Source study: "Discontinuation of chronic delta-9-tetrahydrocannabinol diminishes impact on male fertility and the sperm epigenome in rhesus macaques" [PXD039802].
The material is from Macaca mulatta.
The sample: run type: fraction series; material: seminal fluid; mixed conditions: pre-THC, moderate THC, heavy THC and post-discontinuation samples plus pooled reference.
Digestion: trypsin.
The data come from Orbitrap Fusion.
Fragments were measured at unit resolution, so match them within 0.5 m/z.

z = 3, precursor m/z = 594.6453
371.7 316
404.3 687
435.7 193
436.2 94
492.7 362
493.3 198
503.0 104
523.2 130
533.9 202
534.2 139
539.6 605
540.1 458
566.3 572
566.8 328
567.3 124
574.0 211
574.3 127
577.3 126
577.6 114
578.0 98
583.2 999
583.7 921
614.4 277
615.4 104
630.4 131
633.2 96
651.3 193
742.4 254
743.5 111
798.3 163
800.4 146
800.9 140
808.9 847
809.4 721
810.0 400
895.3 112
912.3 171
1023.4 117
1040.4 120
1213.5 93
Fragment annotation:
b4^2 371.7
b1 404.3
b5^2 435.7
b6^2 492.7
y4 523.2
b7^2 566.3
b3 614.4
b3 iso1 615.4
b8^2 630.4
y5-H2O 633.2
y5 651.3
b4 742.4
b4 iso1 743.5
y6 798.3
b11^2 808.9
y7 912.3
y8-NH3 1023.4
y8 1040.4
Interpretation: (tmtpro)-VPLQQNFQDNQF, probability 99%
Mods: a TMTpro tag on the N-terminus; Theoretical neutral mass: 1780.9069 Da; Precursor error: +4.0 ppm; Matched intensity: 43%; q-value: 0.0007; Cleavage: one end was not made by the enzyme; Order not shown by the fragments: P2-L3, D9-Q11